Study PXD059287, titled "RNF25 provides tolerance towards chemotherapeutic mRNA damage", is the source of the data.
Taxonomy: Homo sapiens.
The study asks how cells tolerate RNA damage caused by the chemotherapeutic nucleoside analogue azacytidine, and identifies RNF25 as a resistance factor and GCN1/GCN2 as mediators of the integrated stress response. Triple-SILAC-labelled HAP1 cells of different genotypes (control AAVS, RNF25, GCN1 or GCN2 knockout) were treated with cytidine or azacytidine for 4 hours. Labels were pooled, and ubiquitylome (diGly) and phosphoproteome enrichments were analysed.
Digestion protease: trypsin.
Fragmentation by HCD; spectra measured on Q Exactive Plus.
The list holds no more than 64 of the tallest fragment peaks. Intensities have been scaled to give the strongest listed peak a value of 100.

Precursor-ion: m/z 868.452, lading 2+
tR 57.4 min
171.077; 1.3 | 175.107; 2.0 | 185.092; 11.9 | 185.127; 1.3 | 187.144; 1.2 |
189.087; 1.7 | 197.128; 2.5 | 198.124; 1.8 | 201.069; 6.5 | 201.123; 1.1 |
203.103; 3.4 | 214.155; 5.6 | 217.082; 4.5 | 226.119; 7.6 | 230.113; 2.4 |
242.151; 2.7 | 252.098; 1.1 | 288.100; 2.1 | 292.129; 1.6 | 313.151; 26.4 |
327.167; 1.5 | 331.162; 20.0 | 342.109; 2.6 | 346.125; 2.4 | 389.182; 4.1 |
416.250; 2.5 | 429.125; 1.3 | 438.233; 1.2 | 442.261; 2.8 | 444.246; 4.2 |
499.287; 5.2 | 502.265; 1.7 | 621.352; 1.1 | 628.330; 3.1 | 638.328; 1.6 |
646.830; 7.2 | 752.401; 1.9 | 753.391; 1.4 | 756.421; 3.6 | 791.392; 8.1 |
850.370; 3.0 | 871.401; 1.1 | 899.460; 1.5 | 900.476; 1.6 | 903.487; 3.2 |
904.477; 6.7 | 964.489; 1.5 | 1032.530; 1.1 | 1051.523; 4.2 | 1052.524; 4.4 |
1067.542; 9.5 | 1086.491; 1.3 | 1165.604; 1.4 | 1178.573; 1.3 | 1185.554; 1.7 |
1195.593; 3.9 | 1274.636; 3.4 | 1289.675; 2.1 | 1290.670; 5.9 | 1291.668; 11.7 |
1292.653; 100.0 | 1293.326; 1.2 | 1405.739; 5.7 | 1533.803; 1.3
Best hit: TTQIPQYLYEGGISR[Label:13C(6)15N(4)]
Posterior probability: 99%
Mods: a heavy SILAC label on R15; Share of listed intensity explained: 75%; Cleavages seen: 11 of 14; Protein: ATP-dependent RNA helicase DHX33 (DHX33, Q9H6R0); Location: 104-118
Annotation:
ion	m/z
a2	175.107
b2-H2O	185.092
y1	185.127
internal PQ-CO	198.124
internal IS	201.123
b2	203.103
internal QI-CO	214.155
internal PQ	226.119
internal TQ	230.113
internal QI	242.151
internal QY	292.129
b3-H2O	313.151
b3	331.162
internal PQY	389.182
a4	416.250
y4	442.261
b4	444.246
y5	499.287
internal IPQY	502.265
y6	628.330
y11 2+	646.830
y7	791.392
y8	904.477
y9	1067.542
y10-NH3	1178.573
y10	1195.593
y11-H2O	1274.636
y11	1292.653
y12	1405.739
y13	1533.803